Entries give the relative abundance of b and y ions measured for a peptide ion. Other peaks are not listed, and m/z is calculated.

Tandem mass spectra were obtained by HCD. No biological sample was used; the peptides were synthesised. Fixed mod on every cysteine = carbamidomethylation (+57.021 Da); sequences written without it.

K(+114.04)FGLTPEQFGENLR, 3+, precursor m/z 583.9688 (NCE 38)
175.119: 16 "y1" | 288.203: 5 "y2" | 368.193: 5 "y6²⁺" | 390.214: 10 "b2" | 402.246: 17 "y3" | 432.222: 3 "y7²⁺" | 447.235: 9 "b3" | 531.289: 11 "y4" | 545.270: 2 "y9²⁺" | 560.319: 12 "b4" |
588.310: 100 "y5" | 661.367: 43 "b5" | 735.378: 84 "y6" | 863.437: 31 "y7" | 887.462: 6 "b7" | 992.480: 14 "y8" | 1015.521: 3 "b8" | 1089.532: 8 "y9"

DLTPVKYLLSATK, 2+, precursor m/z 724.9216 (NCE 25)
147.113: 7 "y1" | 229.118: 29 "b2" | 248.160: 11 "y2" | 319.198: 4 "y3" | 330.166: 21 "b3" | 406.230: 7 "y4" | 462.282: 2 "y8²⁺" | 519.314: 3 "y5" | 526.287: 2 "b5" | 560.342: 100 "y10²⁺" |
610.866: 43 "y11²⁺" | 632.398: 4 "y6" | 667.408: 22 "y12²⁺" | 795.461: 10 "y7" | 817.445: 1 "b7" | 923.556: 8 "y8" | 930.529: 2 "b8" | 1022.624: 3 "y9" | 1043.614: 2 "b9" | 1119.677: 34 "y10" |
1130.646: 1 "b10" | 1201.683: 3 "b11" | 1220.725: 3 "y11" | 1302.730: 2 "b12"

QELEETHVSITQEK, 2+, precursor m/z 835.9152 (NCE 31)
147.113: 31 "y1" | 258.108: 54 "b2" | 276.155: 31 "y2" | 371.193: 23 "b3" | 404.214: 15 "y3" | 505.262: 69 "y4" | 650.823: 23 "y11²⁺" | 705.378: 100 "y6" | 707.365: 62 "y12²⁺" | 762.862: 23 "b13²⁺" |
771.886: 15 "y13²⁺" | 804.446: 46 "y7" | 867.384: 23 "b7" | 941.505: 62 "y8" | 966.453: 23 "b8" | 1042.553: 54 "y9" | 1171.595: 38 "y10" | 1300.638: 31 "y11" | 1413.722: 23 "y12"

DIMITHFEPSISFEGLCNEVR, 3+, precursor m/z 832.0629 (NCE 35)
175.119: 32 "y1" | 229.118: 23 "b2" | 274.187: 22 "y2" | 339.155: 5 "y5²⁺" | 360.159: 13 "b3" | 395.697: 3 "y6²⁺" | 403.230: 9 "y3" | 473.243: 4 "b4" | 494.234: 2 "b8²⁺" | 517.273: 19 "y4" |
542.760: 1 "b9²⁺" | 562.264: 1 "y9²⁺" | 574.291: 3 "b5" | 586.276: 2 "b10²⁺" | 677.304: 60 "y5" | 686.334: 1 "b12²⁺" | 711.349: 11 "b6" | 754.364: 2 "y13²⁺" | 790.388: 16 "y6" | 847.409: 100 "y7" |
858.418: 17 "b7" | 976.452: 44 "y8" | 987.460: 54 "b8" | 989.458: 6 "b17²⁺" | 1123.520: 15 "y9" | 1171.545: 11 "b10" | 1210.552: 22 "y10" | 1284.629: 3 "b11" | 1371.661: 3 "b12"

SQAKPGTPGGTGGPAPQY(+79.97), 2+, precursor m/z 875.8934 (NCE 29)
216.098: 5 "b2" | 287.135: 7 "b3" | 390.106: 4 "y2" | 415.230: 3 "b4" | 487.159: 100 "y3" | 558.196: 1 "y4" | 655.249: 5 "y5" | 670.352: 11 "b7" | 712.270: 4 "y6" | 745.373: 3 "b17²⁺" |
769.292: 4 "y7" | 982.495: 2 "b11" | 984.382: 1 "y10" | 1039.517: 2 "b12" | 1081.435: 15 "y11" | 1096.538: 6 "b13" | 1264.628: 64 "b15" | 1336.557: 13 "y14"

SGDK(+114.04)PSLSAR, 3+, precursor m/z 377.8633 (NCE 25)
145.061: 14 "b2" | 167.098: 4 "y3²⁺" | 175.119: 14 "y1" | 223.640: 3 "y4²⁺" | 246.156: 12 "y2" | 251.616: 9 "b4²⁺" | 260.088: 13 "b3" | 300.143: 5 "b5²⁺" | 315.682: 19 "y6²⁺" | 333.188: 100 "y3" |
436.751: 8 "y7²⁺" | 446.272: 38 "y4" | 494.265: 3 "y8²⁺" | 502.226: 31 "b4" | 522.775: 3 "y9²⁺" | 533.304: 59 "y5" | 599.278: 3 "b5" | 630.357: 43 "y6" | 686.310: 16 "b6" | 799.394: 3 "b7"

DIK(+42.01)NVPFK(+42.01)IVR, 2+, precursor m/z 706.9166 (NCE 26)
175.119: 4 "y1" | 229.118: 3 "b2" | 274.187: 4 "y2" | 387.271: 3 "y3" | 399.224: 19 "b3" | 401.253: 1 "y6²⁺" | 513.267: 13 "b4" | 557.377: 2 "y4" | 592.861: 23 "y9²⁺" | 612.335: 23 "b5" |
704.445: 2 "y5" | 801.498: 100 "y6" | 900.567: 15 "y7" | 1014.609: 35 "y8" | 1026.562: 1 "b8" | 1139.646: 1 "b9" | 1184.715: 6 "y9"

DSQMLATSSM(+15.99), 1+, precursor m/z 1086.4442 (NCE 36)
166.053: 37 "y1" | 203.066: 10 "b2" | 253.085: 63 "y2" | 331.125: 100 "b3" | 340.117: 26 "y3" | 441.165: 21 "y4" | 462.165: 80 "b4" | 512.202: 14 "y5" | 575.249: 27 "b5" | 625.286: 6 "y6" |
646.286: 18 "b6" | 747.334: 6 "b7"

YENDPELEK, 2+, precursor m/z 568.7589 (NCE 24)
147.113: 7 "y1" | 276.155: 7 "y2" | 293.113: 69 "b2" | 389.239: 5 "y3" | 407.156: 6 "b3" | 422.706: 1 "y7²⁺" | 487.227: 2 "y8²⁺" | 518.282: 2 "y4" | 522.183: 16 "b4" | 615.335: 50 "y5" |
730.362: 14 "y6" | 748.278: 2 "b6" | 844.405: 100 "y7" | 861.362: 3 "b7" | 973.447: 20 "y8" | 990.405: 2 "b8"

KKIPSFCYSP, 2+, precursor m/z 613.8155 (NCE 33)
116.071: 100 "y1" | 203.103: 46 "y2" | 257.197: 12 "b2" | 370.281: 33 "b3" | 431.236: 6 "b7²⁺" | 512.768: 7 "b8²⁺" | 556.284: 8 "b9²⁺" | 857.350: 7 "y7" | 861.465: 5 "b7" | 1024.528: 15 "b8" |
1111.560: 15 "b9"